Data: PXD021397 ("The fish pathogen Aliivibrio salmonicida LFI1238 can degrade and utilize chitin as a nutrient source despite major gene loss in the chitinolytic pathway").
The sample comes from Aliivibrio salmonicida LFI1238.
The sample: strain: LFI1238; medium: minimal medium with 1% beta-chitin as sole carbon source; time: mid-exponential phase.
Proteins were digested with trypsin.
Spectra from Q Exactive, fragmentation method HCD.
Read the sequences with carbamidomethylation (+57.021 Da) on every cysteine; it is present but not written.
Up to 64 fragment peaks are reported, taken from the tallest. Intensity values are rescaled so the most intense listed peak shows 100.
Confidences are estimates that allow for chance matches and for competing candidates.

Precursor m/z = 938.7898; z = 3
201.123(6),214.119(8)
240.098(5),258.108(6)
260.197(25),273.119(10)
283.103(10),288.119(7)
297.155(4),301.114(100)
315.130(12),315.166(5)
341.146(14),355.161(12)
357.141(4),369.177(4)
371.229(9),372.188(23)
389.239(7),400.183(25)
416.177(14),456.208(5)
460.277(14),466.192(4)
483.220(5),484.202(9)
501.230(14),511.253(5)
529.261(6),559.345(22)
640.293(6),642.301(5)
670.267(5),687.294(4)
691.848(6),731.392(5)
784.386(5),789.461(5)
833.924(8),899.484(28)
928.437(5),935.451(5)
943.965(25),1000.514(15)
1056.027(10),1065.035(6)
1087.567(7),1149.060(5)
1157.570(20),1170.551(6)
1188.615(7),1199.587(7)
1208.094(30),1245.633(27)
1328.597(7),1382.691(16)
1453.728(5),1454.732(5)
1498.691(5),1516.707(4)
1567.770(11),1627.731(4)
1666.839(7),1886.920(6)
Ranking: {"DANVTGEQIGYVNAHGTSTPAGDVAEIK": "secure, 99%"}
Modifications: none
Elemental formula: C119H188N34O45
Intensity explained: 86%
Cleavages seen: 18 of 27
Neutral mass: 2813.348 Da
Explained peaks: 201.123 = internal VT, 214.119 = internal NV, 240.098 = internal EQ-H2O, 258.108 = internal EQ, 260.197 = y2, 273.119 = a3, 283.103 = b3-H2O, 288.119 = internal TGE, 297.155 = internal NVT-H2O, 301.114 = b3, 315.130 = internal GEQ, 315.166 = internal NVT, 341.146 = internal PAGD, 371.229 = y3-H2O, 372.188 = a4, 389.239 = y3, 400.183 = b4, 416.177 = internal TGEQ, 460.277 = y4, 483.220 = b5-H2O, 484.202 = b5-NH3, 501.230 = b5, 511.253 = internal PAGDVA, 559.345 = y5, 670.267 = b7-NH3, 687.294 = b7, 691.848 = y14^2, 731.392 = y7, 784.386 = y16^2, 833.924 = y17^2, 899.484 = y9, 928.437 = b9, 935.451 = y19-NH3^2, 943.965 = y19^2, 1056.027 = y21-NH3^2, 1087.567 = y11, 1149.060 = y23-NH3^2, 1157.570 = y23^2, 1188.615 = y12, 1199.587 = y24-NH3^2, 1208.094 = y24^2, 1245.633 = y13, 1382.691 = y14, 1453.728 = y15, 1454.732 = y15 13C, 1567.770 = y16, 1666.839 = y17, 1886.920 = y19